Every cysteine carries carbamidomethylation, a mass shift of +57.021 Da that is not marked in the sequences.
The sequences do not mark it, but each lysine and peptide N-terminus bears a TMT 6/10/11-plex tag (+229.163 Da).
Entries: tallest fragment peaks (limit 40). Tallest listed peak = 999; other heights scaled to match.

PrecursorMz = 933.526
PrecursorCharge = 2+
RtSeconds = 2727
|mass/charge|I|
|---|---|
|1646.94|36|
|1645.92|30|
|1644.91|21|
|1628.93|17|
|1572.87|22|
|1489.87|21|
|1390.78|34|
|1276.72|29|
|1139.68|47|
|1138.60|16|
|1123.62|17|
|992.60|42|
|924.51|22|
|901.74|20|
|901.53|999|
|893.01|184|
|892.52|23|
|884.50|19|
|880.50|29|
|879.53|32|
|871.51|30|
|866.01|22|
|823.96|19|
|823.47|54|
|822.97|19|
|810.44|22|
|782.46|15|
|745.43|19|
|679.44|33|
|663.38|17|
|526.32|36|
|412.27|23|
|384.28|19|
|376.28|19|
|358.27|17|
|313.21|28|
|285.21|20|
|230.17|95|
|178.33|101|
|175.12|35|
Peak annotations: prec-CH4SO++ (901.53), tag ion (230.17), y7+ (1139.68), y6+ (992.60), b3-CH4SO+ (526.32), y1+ (175.12), y9+ (1390.78), y3+ (679.44), y5+ (879.53), y8+ (1276.72), b2-CH4SO+ (412.27), prec-H2O++ (924.51), b5-CH4SO+ (810.44), y10+ (1489.87), y10++ (745.43)
Putative peptide: M[Oxidation]VNHFIAEFKR
Confidence: 90%
Mods: oxidation on M1; Elemental formula: C80[13C]8H138N20[15N]2O20S; Calculated monoisotopic mass: 1865.0388 Da; Bond coverage: 8 of 10; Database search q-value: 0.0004; Protein match: Heat shock cognate 71 kDa protein (HSPA8, P11142); Residues: 237-247; Taxon: Homo sapiens; Precursor neutral mass: 1865.037 Da; Order taken from the database: A7-E8, F9-K10

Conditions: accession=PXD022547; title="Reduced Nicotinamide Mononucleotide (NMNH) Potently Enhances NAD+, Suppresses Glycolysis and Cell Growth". Sample organism: Homo sapiens. Sample details: material: cultured cells. Proteolytic enzyme: trypsin. Run on Orbitrap Fusion Lumos, fragmented with HCD.